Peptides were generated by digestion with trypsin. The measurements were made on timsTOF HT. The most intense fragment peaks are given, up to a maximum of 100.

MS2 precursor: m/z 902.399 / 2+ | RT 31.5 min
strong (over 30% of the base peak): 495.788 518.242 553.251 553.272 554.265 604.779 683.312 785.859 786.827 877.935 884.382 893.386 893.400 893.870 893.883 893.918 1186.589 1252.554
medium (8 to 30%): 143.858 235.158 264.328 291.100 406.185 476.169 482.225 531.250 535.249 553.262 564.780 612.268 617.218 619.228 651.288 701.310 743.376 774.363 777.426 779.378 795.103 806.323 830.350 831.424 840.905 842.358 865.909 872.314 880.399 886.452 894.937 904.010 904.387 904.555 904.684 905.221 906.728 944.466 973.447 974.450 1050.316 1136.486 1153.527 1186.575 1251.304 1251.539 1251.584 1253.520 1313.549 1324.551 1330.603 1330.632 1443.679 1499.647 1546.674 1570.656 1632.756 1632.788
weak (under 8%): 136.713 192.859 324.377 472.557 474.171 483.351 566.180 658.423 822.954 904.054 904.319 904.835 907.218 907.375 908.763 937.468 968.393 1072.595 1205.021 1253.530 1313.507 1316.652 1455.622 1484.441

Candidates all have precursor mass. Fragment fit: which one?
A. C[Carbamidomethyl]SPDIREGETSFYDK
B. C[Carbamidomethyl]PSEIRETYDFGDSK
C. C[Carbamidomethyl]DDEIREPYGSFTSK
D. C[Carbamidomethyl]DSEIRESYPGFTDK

Selected: B, C[Carbamidomethyl]PSEIRETYDFGDSK.

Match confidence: very high
Identified fragments: 893.88 = precursor-NH3++ | 893.39 = precursor-H2O++ | 1570.66 = b13+ | 553.26 = y5+ | 1546.67 = y13+ | 535.25 = y5-H2O+ | 1251.54 = b10+ | 1330.63 = y11+ | 974.45 = b8+ iso1 | 406.19 = y4+ | 973.45 = b8+ | 1136.49 = b9+ | 1455.62 = b12+ | 474.17 = b4+